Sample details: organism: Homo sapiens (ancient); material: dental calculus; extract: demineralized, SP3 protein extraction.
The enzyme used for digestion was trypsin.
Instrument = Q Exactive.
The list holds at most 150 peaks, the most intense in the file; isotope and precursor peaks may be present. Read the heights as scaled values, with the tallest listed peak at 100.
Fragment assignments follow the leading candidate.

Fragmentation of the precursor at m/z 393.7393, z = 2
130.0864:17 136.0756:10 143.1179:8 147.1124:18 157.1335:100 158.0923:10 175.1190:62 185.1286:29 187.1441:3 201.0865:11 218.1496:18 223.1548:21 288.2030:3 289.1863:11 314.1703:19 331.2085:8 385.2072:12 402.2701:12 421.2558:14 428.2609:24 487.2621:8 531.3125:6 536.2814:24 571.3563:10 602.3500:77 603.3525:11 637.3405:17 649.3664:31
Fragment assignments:
147.11  y1 +K
218.15  y2 +A
289.19  y3 +A
402.27  y4 +L
531.31  y5 +Q[Deamidated]
602.35  y6 +A
185.13  b2 +AL
385.21  b4 +AQ[Deamidated]
130.09  y1-NH3
157.13  a2
201.09  AQ[Deamidated] internal
314.17  LAQ[Deamidated] internal
603.35  y6 13C
Plausible peptides: {"ALAQ[Deamidated]LAAK": "very high"}
Theoretical neutral mass: 785.4647 Da
Mass error: -0.8 ppm
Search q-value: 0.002